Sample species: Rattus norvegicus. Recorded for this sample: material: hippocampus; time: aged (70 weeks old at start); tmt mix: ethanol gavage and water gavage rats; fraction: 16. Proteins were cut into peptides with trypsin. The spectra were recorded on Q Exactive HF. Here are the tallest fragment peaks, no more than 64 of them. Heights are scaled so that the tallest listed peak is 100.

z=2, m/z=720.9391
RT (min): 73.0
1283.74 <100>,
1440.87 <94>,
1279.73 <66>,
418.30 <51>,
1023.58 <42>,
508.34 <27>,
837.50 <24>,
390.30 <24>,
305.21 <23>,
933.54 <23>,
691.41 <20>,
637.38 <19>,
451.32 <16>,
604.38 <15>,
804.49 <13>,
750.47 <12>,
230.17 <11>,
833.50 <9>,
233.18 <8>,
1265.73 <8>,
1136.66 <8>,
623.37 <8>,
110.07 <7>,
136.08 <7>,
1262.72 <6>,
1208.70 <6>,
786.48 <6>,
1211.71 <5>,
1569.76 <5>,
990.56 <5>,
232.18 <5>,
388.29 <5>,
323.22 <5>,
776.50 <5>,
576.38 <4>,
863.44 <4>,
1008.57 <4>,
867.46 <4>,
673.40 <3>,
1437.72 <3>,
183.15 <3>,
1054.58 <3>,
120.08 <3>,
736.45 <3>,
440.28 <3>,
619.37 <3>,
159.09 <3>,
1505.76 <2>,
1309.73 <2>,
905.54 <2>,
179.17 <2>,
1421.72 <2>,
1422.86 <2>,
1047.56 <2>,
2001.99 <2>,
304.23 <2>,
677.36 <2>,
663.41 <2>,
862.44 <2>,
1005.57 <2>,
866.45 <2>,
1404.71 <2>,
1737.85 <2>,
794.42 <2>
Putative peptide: (+304.21)-LWSLEGK(+304.21) - 0.80; else (+304.21)-IWSLEGK(+304.21) - 0.15
These differ only by I and L, which have the same mass.
Precursor neutral mass: 1439.864 Da
Matched peaks, assuming the first: y1 +K(+304.21) = 451.32, y2 +G = 508.34, y3 +E = 637.38, y4 +L = 750.47, y5 +S = 837.50, y6 +W = 1023.58, b1 +(+304.21)-L = 418.30, b2 +W = 604.38, b3 +S = 691.41, b4 +L = 804.49, b5 +E = 933.54, b6 +G = 990.56, y3-18 = 619.37, y6-18 = 1005.57, b3-18 = 673.40, b4-18 = 786.48, a1 = 390.30, a2 = 576.38, a3 = 663.41, a4 = 776.50, a5 = 905.54, precursor = 1440.87, immonium W = 159.09, whole tag = 305.21